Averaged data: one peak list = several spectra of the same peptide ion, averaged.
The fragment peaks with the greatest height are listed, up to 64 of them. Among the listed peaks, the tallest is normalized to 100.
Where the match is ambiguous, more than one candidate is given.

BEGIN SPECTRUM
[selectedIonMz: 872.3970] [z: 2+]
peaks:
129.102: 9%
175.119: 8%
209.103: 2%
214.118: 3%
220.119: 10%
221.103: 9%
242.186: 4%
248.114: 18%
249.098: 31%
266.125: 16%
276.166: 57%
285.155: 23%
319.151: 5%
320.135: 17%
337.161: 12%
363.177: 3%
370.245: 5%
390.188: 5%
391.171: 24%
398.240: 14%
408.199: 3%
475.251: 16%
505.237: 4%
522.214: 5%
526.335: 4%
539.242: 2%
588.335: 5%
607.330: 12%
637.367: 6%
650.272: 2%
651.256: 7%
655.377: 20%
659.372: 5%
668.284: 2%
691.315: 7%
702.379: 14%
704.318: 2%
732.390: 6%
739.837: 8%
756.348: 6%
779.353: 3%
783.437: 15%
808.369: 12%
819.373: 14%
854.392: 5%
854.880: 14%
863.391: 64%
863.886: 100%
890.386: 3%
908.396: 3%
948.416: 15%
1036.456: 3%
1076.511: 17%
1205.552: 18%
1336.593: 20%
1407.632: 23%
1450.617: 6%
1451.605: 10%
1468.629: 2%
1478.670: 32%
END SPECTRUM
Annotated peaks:
863.886: precursor-17(2+)
863.391: precursor-18(2+)
276.166: y2
1478.670: y12
249.098: b2-17
391.171: b4-17
1407.632: y11
1336.593: y10
248.114: b2-18
1205.552: y9
320.135: b3-17
1076.511: y8
266.125: b2
948.416: y7
819.373: y6
337.161: b3
808.369: y13(2+)
1451.605: b12-17
175.119: y1
739.837: y12(2+)
691.315: y5
651.256: b6-17
1450.617: b12-18
319.151: b3-18
390.188: b4-18
522.214: b5-17
505.237: y4
408.199: b4
908.396: b8-17
1036.456: b9-17
779.353: b7-17
650.272: b6-18
209.103: internal HA
668.284: b6
1468.629: b12
704.318: y11(2+)
539.242: b5
Top hit: QHAAMEKEQWNDTR (confidence 99%)
Modified residues: none
Molecular formula: C72H110N24O25S
Share of listed intensity explained: 74%
Backbone bonds with an ion: 12 of 13
From protein: UPF0482 protein YnfB (ynfB, P76170)
Protein positions: 45-58
Protein's organism: Escherichia coli
Stretches of unproven order: N11-D12

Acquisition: Sample organism: Escherichia coli. For these spectra the fragmentation method was HCD.